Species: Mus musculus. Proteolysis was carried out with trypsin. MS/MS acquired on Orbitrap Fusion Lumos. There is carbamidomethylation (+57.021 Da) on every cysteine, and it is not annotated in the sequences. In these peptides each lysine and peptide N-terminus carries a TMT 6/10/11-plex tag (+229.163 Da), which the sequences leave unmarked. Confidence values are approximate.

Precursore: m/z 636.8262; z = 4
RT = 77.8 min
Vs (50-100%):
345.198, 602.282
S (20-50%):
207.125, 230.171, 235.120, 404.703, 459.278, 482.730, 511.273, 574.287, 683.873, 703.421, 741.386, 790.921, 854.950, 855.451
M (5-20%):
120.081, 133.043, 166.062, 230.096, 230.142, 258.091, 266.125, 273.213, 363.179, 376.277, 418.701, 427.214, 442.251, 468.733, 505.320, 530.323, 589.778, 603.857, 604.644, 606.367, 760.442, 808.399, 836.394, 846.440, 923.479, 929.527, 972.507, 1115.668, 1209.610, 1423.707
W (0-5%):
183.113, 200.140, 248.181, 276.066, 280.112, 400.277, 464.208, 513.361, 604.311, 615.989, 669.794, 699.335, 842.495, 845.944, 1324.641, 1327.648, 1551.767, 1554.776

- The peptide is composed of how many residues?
  It has 17 residues.

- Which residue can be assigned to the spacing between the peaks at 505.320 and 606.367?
  Difference 101.047, in line with threonine (T) (residue mass 101.048).

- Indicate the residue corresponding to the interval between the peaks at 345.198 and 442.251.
  Here the gap is 97.053, a match for proline (P) with its residue mass of 97.053.

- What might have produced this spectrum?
  DPCPHQVDCFLSRPTEK
Estimated confidence: firm
Alternatives: n/a

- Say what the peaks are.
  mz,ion
120.08,imm F
133.04,imm C(cam)
207.13,internal-PH-CO
230.10,internal-PC-CO
230.17,tag ion
235.12,internal-PH
258.09,internal-PC
266.13,internal-HQ
276.07,internal-DC
345.20,b_1
363.18,internal-PHQ
376.28,y_1
418.70,b_5++
442.25,b_2
482.73,b_6++
505.32,y_2
530.32,y_7++
574.29,a_3
589.78,b_8++
602.28,b_3
603.86,y_8++
606.37,y_3
615.99,y_13+++
669.79,b_9++
683.87,y_9++
699.34,b_4
703.42,y_4
741.39,y_10++
790.92,y_11++
808.40,a_5
836.39,b_5
842.50,y_5-NH3
845.94,y_12-H2O++
846.44,y_12-NH3++
854.95,y_12++
855.45,y_12++ isotope
923.48,y_13++
929.53,y_6-NH3

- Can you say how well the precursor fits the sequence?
  Using the theoretical m/z of 636.8239, one obtains an error of +3.5 ppm.

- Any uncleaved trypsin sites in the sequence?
  The peptide contains none.

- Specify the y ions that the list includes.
  y1, y2, y3, y4, y7, y8, y9, y10, y11, y12 and y13.